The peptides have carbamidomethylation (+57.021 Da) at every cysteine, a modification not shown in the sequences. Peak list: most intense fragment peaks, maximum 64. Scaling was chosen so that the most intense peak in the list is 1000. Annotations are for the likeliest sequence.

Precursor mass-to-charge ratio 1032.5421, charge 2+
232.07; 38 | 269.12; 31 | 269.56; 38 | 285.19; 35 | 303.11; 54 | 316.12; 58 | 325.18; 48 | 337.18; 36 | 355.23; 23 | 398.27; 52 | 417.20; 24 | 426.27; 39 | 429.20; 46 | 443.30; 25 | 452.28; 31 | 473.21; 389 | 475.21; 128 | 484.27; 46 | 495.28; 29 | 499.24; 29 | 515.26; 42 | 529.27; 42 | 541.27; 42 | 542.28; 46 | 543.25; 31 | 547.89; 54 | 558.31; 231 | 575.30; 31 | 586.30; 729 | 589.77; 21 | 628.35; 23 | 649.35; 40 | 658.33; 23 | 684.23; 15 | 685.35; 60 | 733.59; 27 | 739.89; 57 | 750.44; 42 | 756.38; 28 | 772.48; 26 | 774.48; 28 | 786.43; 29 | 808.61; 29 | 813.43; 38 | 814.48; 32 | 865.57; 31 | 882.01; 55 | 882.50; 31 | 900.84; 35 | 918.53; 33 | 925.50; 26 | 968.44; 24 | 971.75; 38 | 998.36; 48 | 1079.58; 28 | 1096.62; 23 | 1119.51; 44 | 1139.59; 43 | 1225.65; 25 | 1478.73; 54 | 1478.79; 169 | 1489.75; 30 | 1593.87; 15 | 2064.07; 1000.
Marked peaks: 649.35: y(7), 925.50: y(9), 1478.79: y(15), 739.89: y(15)^2+, 232.07: b(2), 473.21: b(5), 586.30: b(6), 1139.59: b(12), 558.31: a(6), 2064.07: p
Sequence: CAALGIPAGTNIIYTSSVAGK
Estimated confidence: 0.25
Neutral mass: 2063.070 Da

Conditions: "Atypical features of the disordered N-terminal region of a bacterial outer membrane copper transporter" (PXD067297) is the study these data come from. The sample was sourced from Caulobacter vibrioides NA1000. Protease: trypsin. MS/MS acquired on timsTOF Pro.